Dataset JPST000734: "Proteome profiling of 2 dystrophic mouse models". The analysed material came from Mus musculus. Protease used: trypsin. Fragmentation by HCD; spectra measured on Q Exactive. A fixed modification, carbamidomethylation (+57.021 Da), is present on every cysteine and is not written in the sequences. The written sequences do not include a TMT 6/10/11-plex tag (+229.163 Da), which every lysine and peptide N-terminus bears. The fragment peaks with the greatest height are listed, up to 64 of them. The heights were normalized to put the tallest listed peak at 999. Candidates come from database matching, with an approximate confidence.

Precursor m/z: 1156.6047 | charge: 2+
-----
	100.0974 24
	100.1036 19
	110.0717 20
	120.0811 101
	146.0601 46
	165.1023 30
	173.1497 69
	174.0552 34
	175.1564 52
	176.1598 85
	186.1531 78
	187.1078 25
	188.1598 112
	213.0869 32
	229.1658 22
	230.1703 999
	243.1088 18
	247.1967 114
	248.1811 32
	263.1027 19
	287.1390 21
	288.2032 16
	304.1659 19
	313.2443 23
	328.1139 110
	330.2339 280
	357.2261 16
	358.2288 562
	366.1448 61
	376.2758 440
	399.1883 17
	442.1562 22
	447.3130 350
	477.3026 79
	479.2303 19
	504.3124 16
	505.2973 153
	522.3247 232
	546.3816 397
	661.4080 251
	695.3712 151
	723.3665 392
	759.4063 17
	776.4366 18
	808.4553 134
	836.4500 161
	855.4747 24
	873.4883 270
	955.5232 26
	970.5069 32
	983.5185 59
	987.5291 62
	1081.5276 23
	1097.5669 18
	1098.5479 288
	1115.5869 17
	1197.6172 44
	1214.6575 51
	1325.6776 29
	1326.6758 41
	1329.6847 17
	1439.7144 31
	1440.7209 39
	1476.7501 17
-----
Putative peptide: QFW(+31.99)IFDVQNPDDVAK
Estimated confidence: probable
Competing matches: n/a
Modified residues: dioxidation on W3 | Calculated monoisotopic mass: 2311.1890 Da | Error: +2.5 ppm | Share of listed intensity explained: 84% | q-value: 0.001 | From protein: Platelet glycoprotein 4 (Cd36, Q08857) | Species: Mus musculus | Precursor neutral mass: 2311.195 Da | Residues the ladder does not order: none
Identified fragments: whole tag 230.1703, b1 358.2288, y1 376.2758, y3 546.3816, b3 723.3665, y2 447.3130, b6 1098.5479, a1 330.2339, y6 873.4883, y4 661.4080, b4 836.4500, b2 505.2973, a3 695.3712, a4 808.4553, internal PDD 328.1139, immonium F 120.0811, a2 477.3026, y7 987.5291, internal FW(+31.99) 366.1448, b5 983.5185, y9 1214.6575, b7 1197.6172, b8 13C 1326.6758, b9 13C 1440.7209, y7-NH3 970.5069, internal PD 213.0869, b9 1439.7144, b8 1325.6776, a5 955.5232, y6-H2O 855.4747, b6-NH3 1081.5276, internal NPDD 442.1562, internal FW(+31.99)I 479.2303, internal FD 263.1027, y5 776.4366, internal QN 243.1088, y5-NH3 759.4063, y10 1329.6847, y8 1115.5869, y11 1476.7501